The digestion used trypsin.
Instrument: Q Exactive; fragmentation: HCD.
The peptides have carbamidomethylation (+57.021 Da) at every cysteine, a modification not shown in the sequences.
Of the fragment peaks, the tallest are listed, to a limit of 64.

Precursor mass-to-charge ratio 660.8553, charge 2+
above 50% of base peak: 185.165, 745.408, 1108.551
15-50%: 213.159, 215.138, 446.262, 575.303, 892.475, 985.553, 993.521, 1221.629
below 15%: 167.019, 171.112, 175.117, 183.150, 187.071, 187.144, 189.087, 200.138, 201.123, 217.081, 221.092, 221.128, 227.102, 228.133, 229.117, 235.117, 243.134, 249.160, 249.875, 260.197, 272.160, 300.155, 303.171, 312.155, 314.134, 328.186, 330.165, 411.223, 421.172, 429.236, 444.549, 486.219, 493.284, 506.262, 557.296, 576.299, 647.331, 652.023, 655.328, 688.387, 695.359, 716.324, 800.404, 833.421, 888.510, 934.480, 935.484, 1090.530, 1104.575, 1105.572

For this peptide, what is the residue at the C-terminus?
The residue is lysine (K).

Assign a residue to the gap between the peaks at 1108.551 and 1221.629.
Difference 113.078, in line with leucine or isoleucine (L/I) (residue mass 113.084).

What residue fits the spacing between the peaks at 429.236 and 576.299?
A difference of 147.063 is observed; it matches phenylalanine (F), residue mass 147.068.

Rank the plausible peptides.
VLDTFGLEGELK, 99%

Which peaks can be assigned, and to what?
185.165 -> a2; 1108.551 -> y10; 745.408 -> y7; 892.475 -> y8; 213.159 -> b2; 993.521 -> y9; 446.262 -> y4; 1221.629 -> y11; 575.303 -> y5; 215.138 -> int LE-28; 328.186 -> b3; 260.197 -> y2; 688.387 -> y6; 229.117 -> int LD; 201.123 -> int LD-28; 217.081 -> int DT; 576.299 -> b5; 429.236 -> b4; 243.134 -> int LE; 312.155 -> int LDT-18; 421.172 -> int DTFG; 330.165 -> int LDT; 171.112 -> int GL; 187.071 -> int EG; 300.155 -> int GLE; 411.223 -> b4-18; 557.296 -> y5-18; 189.087 -> int DT-28

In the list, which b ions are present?
b2, b3, b4 and b5.